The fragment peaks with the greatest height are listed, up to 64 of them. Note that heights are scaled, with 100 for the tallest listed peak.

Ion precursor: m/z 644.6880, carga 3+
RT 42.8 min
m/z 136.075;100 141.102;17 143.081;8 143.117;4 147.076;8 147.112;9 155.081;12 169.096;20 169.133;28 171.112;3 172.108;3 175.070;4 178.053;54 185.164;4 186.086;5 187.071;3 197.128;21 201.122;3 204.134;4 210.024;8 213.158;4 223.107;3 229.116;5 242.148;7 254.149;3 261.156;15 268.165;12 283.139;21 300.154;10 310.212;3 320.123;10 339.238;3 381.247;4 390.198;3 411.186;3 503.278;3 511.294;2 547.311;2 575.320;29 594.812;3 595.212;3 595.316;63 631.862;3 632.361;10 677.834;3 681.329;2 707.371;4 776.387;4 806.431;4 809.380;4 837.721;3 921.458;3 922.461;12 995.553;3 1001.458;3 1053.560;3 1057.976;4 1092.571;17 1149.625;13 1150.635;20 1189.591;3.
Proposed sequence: AAVEEGILPGGGSALVH(+57.02)AVK
ID confidence: 40%
Neutral mass: 1931.042 Da
Annotation: 143.081 (b2) | 147.112 (y1) | 242.148 (b3) | 511.294 (y4) | 575.320 (y12(2+)) | 631.862 (y13(2+)) | 995.553 (y10) | 1149.625 (y12)

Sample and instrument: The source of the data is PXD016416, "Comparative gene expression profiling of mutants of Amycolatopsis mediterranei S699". Sample from Amycolatopsis mediterranei S699. The proteins were cleaved with trypsin. What were the spectra measured on? Q Exactive.